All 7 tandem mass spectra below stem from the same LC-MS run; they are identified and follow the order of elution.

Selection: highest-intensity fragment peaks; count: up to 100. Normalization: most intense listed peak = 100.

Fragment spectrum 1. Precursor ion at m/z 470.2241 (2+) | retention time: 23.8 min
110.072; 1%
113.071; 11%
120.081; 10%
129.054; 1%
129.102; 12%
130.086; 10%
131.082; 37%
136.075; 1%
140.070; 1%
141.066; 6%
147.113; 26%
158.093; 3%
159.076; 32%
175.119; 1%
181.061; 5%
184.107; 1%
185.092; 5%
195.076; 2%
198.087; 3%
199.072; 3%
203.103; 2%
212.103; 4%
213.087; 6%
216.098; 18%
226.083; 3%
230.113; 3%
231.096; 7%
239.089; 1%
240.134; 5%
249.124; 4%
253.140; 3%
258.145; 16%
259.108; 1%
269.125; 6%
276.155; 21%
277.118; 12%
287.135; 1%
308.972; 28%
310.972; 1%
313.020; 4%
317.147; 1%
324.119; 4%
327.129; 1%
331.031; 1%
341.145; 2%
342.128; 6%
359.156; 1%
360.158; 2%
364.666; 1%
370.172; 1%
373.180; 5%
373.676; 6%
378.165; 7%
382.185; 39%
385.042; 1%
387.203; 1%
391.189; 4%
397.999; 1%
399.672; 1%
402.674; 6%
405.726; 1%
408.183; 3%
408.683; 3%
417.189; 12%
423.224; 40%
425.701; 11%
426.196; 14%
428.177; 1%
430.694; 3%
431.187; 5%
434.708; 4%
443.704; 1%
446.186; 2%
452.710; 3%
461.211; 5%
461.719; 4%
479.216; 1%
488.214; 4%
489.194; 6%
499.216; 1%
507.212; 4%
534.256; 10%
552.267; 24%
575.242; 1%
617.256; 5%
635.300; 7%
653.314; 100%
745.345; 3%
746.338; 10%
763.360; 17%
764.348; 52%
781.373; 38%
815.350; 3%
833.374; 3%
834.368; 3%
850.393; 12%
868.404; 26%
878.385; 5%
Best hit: ASQTEFEK
Certainty: 0.99
What each peak is:
y_1 147.113
y_2 276.155
y_3 423.224
y_4 552.267
y_5 653.314
y_6 781.373
y_6++ 391.189
y_7 868.404
y_7++ 434.708
b_2 159.076
b_3 287.135
y_1-H2O 129.102
y_1-NH3 130.086
y_2-H2O 258.145
y_4-H2O 534.256
y_5-H2O 635.300
y_6-H2O 763.360
y_6-NH3 764.348
y_6-H2O++ 382.185
y_7-H2O 850.393
y_7-H2O++ 425.701
y_7-NH3++ 426.196
b_2-H2O 141.066
b_3-H2O 269.125
b_4-H2O 370.172
b_5-H2O 499.216
a_2 131.082
int(SQ-H2O) 198.087
int(TE-CO) 203.103
int(QT-H2O) 212.103
int(TE-H2O) 213.087
int(SQ) 216.098
int(QT) 230.113
int(TE) 231.096
int(EF-CO) 249.124
int(EF-H2O) 259.108
int(EF) 277.118
int(SQT) 317.147
int(QTE-H2O) 341.145
int(QTE) 359.156
int(TEF-H2O) 360.158
int(TEF) 378.165
int(SQTE) 446.186
int(TEFE) 507.212
imm(F) 120.081

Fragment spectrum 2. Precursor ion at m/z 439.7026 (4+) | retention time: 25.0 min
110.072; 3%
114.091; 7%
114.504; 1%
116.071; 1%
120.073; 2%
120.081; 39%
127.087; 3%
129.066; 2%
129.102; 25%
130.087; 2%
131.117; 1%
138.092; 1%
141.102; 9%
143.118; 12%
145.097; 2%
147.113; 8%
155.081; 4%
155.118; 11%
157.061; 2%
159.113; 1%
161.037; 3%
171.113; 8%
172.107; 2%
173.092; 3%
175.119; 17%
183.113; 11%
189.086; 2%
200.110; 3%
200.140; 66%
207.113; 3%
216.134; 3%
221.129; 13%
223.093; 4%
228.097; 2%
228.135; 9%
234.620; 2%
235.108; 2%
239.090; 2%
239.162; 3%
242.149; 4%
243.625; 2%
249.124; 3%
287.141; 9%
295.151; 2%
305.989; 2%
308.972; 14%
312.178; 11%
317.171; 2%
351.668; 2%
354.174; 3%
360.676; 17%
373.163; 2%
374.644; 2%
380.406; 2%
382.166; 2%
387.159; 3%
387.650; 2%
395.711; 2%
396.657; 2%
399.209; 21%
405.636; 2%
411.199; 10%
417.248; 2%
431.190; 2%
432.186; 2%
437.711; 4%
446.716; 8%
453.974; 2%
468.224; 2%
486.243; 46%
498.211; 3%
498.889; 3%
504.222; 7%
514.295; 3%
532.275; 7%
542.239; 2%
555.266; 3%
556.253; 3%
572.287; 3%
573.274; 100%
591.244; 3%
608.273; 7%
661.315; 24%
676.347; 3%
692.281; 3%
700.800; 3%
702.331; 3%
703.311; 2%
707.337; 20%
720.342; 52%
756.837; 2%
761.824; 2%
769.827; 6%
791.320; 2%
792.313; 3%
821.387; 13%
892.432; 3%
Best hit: [Acetyl]-SLDMKSC[Carbamidomethyl]ATFSSSHR
Certainty: 0.90
What each peak is:
y_1 175.119
y_2 312.178
y_3 399.209
y_3++ 200.110
y_4 486.243
y_4++ 243.625
y_5 573.274
y_5++ 287.141
y_6 720.342
y_6++ 360.676
y_7 821.387
y_7++ 411.199
y_8 892.432
y_8++ 446.716
y_2-NH3 295.151
y_4-H2O++ 234.620
y_4-NH3++ 235.108
y_5-H2O 555.266
y_5-NH3 556.253
y_6-H2O 702.331
y_6-NH3 703.311
y_6-H2O++ 351.668
y_8-H2O++ 437.711
int(AT-CO) 145.097
int(AT-H2O) 155.081
int(AT) 173.092
int(KS) 216.134
int(TF-CO) 221.129
int(TF) 249.124
imm(H) 110.072
imm(F) 120.081

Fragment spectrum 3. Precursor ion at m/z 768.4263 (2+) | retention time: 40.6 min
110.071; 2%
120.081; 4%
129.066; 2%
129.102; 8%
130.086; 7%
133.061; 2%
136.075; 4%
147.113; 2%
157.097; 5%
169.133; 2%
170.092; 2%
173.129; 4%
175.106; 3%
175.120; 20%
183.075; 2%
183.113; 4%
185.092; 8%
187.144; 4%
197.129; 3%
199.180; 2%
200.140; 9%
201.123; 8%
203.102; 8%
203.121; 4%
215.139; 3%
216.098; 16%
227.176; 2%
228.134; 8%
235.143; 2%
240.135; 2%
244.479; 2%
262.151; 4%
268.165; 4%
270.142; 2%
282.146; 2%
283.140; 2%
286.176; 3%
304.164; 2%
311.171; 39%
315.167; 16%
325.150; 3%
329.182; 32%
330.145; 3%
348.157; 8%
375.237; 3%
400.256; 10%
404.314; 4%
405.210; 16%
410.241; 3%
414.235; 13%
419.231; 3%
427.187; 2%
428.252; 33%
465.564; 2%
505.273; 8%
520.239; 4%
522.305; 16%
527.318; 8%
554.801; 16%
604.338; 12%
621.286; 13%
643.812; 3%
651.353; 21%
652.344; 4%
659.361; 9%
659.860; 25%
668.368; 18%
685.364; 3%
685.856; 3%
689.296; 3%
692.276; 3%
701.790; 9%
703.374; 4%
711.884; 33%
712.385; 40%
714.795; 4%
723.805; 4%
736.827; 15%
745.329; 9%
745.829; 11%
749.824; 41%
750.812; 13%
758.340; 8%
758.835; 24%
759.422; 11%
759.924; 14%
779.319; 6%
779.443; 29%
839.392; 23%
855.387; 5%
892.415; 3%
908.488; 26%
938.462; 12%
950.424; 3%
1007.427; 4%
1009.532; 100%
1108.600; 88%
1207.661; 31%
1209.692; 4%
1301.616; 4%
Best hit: ISQVVTEKEFLSR
Certainty: 0.99
What each peak is:
y_1 175.120
y_2 262.151
y_3 375.237
y_4 522.305
y_5 651.353
y_6 779.443
y_7 908.488
y_8 1009.532
y_8++ 505.273
y_9 1108.600
y_9++ 554.801
y_10 1207.661
y_10++ 604.338
y_11++ 668.368
y_12++ 711.884
b_2 201.123
b_3 329.182
b_4 428.252
b_5 527.318
y_11-H2O++ 659.361
y_11-NH3++ 659.860
y_12-NH3++ 703.374
b_2-H2O 183.113
b_3-H2O 311.171
b_4-H2O 410.241
a_2 173.129
a_4 400.256
precursor-H2O++ 759.422
int(QV-CO) 200.140
int(SQ) 216.098
int(QV) 228.134
int(SQV) 315.167
int(KEF) 405.210
int(SQVV) 414.235
imm(F) 120.081
y_12++ isotope 712.385
precursor-H2O++ isotope 759.924

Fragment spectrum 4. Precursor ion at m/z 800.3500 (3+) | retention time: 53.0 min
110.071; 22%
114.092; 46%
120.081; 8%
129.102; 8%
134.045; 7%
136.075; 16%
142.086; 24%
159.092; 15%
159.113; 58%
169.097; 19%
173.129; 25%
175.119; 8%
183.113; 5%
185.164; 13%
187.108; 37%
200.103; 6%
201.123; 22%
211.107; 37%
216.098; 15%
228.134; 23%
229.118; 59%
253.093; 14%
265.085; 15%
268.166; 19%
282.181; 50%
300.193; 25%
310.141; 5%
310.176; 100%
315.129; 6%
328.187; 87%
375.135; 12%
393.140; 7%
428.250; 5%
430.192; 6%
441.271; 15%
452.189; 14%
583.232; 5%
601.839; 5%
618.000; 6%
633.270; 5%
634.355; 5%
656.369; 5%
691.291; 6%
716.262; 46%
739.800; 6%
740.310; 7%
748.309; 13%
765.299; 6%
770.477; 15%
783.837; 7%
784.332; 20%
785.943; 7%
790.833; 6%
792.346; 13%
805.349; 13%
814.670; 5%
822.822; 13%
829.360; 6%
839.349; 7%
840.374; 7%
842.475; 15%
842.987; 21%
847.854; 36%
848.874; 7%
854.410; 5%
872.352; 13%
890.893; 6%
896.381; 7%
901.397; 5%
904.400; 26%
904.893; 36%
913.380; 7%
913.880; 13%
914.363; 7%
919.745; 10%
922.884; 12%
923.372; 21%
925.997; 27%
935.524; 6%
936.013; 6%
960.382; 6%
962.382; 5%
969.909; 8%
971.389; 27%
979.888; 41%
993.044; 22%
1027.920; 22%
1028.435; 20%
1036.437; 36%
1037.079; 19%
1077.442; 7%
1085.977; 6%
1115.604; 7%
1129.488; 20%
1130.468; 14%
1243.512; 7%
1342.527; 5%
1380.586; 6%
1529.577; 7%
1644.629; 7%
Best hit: [Acetyl]-VSVINTVDTSHEDMIHDAQMD
Certainty: 0.90
What each peak is:
y_1 134.045
y_2 265.085
y_3 393.140
y_6 716.262
y_7 829.360
y_8 960.382
y_13 1529.577
y_13++ 765.299
y_14 1644.629
y_14++ 822.822
y_15++ 872.352
y_16++ 922.884
y_17++ 979.888
y_18++ 1036.437
y_18+++ 691.291
y_19++ 1085.977
y_20++ 1129.488
b_1 142.086
b_2 229.118
b_3 328.187
b_4 441.271
b_6 656.369
y_3-H2O 375.135
y_16-H2O++ 913.880
y_16-NH3++ 914.363
y_17-NH3++ 971.389
y_18-NH3++ 1027.920
y_19-NH3++ 1077.442
b_2-H2O 211.107
b_3-H2O 310.176
a_1 114.092
a_2 201.123
a_3 300.193
int(SV-CO) 159.113
int(SV-H2O) 169.097
int(SV) 187.108
int(AQ) 200.103
int(NT) 216.098
int(IN) 228.134
int(HD) 253.093
int(DAQ) 315.129
int(VINT) 428.250
int(NTVD) 430.192
int(HDAQ) 452.189
imm(H) 110.071

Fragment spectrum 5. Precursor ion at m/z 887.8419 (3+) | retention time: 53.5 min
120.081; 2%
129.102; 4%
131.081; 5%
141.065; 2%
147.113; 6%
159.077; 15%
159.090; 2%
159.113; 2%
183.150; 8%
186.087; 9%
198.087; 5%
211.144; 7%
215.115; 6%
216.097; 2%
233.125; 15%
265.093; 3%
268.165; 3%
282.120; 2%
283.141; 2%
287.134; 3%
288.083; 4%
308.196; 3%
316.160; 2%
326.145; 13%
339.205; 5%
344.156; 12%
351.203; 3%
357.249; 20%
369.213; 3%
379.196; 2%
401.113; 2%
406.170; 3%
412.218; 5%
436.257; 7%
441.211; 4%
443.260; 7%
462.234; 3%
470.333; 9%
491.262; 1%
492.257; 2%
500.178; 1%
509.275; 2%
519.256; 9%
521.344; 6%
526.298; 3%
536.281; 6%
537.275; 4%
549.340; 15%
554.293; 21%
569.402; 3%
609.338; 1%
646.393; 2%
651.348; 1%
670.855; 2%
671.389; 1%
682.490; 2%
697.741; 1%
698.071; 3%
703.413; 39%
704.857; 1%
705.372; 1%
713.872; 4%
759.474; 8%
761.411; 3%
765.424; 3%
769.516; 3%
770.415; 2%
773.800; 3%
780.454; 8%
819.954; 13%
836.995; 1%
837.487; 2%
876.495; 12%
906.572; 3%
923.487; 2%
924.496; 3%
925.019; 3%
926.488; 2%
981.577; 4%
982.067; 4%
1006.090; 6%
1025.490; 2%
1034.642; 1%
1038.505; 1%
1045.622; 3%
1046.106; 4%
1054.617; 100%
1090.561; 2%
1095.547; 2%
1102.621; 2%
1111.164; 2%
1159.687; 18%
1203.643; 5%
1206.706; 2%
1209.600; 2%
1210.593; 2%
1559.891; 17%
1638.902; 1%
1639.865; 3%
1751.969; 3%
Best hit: GTGQPLPPLQIPQQTAQHSIVLPLK
Certainty: 0.99
What each peak is:
y_1 147.113
y_3 357.249
y_4 470.333
y_5 569.402
y_6 682.490
y_7 769.516
y_8 906.572
y_9 1034.642
y_11 1206.706
y_14 1559.891
y_14++ 780.454
y_15++ 836.995
y_18++ 1006.090
y_19++ 1054.617
y_20++ 1111.164
y_21++ 1159.687
b_2 159.077
b_3 216.097
b_4 344.156
b_5 441.211
b_6 554.293
b_7 651.348
b_11 1102.621
y_1-H2O 129.102
y_19-H2O++ 1045.622
y_19-NH3++ 1046.106
b_2-H2O 141.065
b_3-H2O 198.087
b_4-H2O 326.145
b_6-H2O 536.281
b_6-NH3 537.275
a_2 131.081
a_4 316.160
a_6 526.298
int(PL-CO) 183.150
int(GQ) 186.087
int(PL) 211.144
int(GQP) 283.141
int(TGQ) 287.134
int(PLP) 308.196
int(QPL) 339.205
int(QPLP) 436.257
int(PPLQI) 549.340
int(PLPPLQ) 646.393

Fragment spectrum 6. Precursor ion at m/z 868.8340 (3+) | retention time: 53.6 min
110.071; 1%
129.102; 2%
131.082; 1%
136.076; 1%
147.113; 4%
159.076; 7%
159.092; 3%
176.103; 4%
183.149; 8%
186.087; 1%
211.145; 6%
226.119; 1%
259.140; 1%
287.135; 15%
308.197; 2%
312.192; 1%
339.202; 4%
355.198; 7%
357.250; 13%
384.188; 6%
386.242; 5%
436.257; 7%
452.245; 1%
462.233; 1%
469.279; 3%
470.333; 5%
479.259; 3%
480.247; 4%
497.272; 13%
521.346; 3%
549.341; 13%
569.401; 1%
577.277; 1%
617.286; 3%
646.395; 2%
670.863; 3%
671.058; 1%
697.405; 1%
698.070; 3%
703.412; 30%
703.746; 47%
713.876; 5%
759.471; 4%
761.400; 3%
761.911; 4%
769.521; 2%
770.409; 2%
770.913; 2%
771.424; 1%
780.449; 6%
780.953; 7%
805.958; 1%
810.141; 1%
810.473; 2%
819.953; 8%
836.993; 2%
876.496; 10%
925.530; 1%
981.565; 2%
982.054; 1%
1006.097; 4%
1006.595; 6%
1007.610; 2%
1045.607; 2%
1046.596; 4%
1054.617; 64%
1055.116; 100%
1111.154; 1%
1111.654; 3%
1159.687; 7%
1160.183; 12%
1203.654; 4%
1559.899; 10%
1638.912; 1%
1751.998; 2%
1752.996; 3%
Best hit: TGQPLPPLQIPQQTAQHSIVLPLK
Certainty: 0.99
What each peak is:
y_1 147.113
y_3 357.250
y_4 470.333
y_5 569.401
y_7 769.521
y_14 1559.899
y_14++ 780.449
y_15++ 836.993
y_18++ 1006.097
y_19++ 1054.617
y_20++ 1111.154
y_21++ 1159.687
b_2 159.076
b_3 287.135
b_4 384.188
b_5 497.272
b_10 1045.607
y_1-H2O 129.102
b_5-H2O 479.259
b_5-NH3 480.247
a_2 131.082
a_3 259.140
a_5 469.279
int(PLP) 308.197
int(QPL) 339.202
int(QPLP) 436.257
int(PPLQI) 549.341
int(PLPPLQ) 646.395
imm(H) 110.071
y_14++ isotope 780.953
y_18++ isotope 1006.595
y_19++ isotope 1055.116
y_21++ isotope 1160.183

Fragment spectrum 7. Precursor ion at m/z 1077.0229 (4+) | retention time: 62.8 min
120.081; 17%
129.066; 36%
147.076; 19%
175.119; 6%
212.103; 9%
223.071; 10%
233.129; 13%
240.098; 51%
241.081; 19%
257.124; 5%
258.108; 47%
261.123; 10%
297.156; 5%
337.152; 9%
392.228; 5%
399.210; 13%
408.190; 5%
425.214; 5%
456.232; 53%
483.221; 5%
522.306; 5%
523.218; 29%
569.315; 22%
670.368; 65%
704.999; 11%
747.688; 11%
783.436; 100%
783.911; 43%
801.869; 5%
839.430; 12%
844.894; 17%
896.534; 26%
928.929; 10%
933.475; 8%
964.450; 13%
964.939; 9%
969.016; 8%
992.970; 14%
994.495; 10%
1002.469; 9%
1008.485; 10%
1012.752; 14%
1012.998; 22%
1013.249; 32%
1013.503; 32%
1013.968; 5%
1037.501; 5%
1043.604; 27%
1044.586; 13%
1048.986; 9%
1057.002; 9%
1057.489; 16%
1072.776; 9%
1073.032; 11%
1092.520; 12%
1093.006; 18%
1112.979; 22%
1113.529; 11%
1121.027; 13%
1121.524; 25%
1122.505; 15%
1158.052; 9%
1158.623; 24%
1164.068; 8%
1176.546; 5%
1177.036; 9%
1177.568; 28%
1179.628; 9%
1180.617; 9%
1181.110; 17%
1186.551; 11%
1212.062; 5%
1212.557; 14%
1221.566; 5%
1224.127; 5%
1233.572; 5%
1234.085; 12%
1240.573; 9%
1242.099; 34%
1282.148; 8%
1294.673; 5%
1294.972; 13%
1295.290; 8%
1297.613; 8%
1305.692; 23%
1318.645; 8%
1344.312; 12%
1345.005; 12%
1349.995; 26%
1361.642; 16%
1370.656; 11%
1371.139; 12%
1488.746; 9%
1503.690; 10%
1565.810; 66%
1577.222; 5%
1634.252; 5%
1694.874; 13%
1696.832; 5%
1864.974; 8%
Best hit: EQPAGGAEGFHLHGVQENSPAQQAGLEPYFDFIITIGHSR
Certainty: 0.90
What each peak is:
y_1 175.119
y_3 399.210
y_4 456.232
y_5 569.315
y_6 670.368
y_7 783.436
y_7++ 392.228
y_8 896.534
y_9 1043.604
y_9++ 522.306
y_10 1158.623
y_11 1305.692
y_13 1565.810
y_14 1694.874
y_16 1864.974
y_21++ 1180.617
y_22++ 1224.127
y_38+++ 1349.995
y_38++++ 1012.752
b_2 258.108
b_5 483.221
b_21++ 1057.489
b_22++ 1121.524
b_27++ 1370.656
b_34+++ 1212.557
y_14-NH3++ 839.430
b_2-H2O 240.098
b_2-NH3 241.081
b_3-H2O 337.152
b_4-H2O 408.190
b_6-NH3 523.218
b_12-H2O 1176.546
b_19-H2O++ 964.450
b_19-NH3++ 964.939
b_21-NH3++ 1048.986
b_23-NH3++ 1177.036
b_24-H2O++ 1212.062
b_25-H2O++ 1240.573
b_26-NH3++ 1297.613
b_27-H2O++ 1361.642
precursor-NH3++++ 1072.776
int(AG) 129.066
int(PY-CO) 233.129
int(QQ) 257.124
int(PY) 261.123
int(QPA) 297.156
int(PAQQ) 425.214
imm(F) 120.081
y_38++++ isotope 1012.998
y_38++++ 2nd isotope 1013.249
y_38++++ 3rd isotope 1013.503
precursor-NH3++++ isotope 1073.032
y_21++ isotope 1181.110

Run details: Species sampled: Homo sapiens. MS2 fragmentation method: HCD.